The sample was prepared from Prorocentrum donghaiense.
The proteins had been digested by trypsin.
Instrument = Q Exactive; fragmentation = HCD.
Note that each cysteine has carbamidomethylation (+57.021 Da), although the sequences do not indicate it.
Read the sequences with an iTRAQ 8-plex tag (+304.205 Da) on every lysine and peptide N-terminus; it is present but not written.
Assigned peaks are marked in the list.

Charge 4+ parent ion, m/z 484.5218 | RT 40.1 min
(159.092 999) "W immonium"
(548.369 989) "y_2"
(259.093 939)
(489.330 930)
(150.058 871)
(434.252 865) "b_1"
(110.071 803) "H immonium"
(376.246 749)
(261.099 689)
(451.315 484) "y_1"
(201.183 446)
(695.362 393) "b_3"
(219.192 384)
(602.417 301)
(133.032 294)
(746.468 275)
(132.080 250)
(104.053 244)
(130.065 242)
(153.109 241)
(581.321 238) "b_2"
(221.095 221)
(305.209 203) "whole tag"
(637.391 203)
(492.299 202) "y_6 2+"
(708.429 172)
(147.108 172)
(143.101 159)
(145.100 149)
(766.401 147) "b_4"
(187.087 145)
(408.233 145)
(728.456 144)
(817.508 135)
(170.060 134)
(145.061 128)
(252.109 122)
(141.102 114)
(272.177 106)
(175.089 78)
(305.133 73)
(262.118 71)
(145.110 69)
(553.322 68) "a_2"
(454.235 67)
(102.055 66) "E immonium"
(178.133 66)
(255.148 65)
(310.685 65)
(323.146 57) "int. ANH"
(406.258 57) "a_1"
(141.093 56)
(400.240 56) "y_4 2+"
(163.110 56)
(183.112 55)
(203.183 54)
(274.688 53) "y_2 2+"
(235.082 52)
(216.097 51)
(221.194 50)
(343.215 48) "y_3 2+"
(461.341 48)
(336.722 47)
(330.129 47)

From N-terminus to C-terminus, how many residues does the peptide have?
A total of 11 residues.

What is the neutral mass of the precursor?
1934.058 Da, where the mass equals 4 times (m/z − 1.00728).

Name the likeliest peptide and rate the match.
EFNAWLANHPK (confidence 0.99)

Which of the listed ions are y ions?
y1, y2, y3, y4 and y6.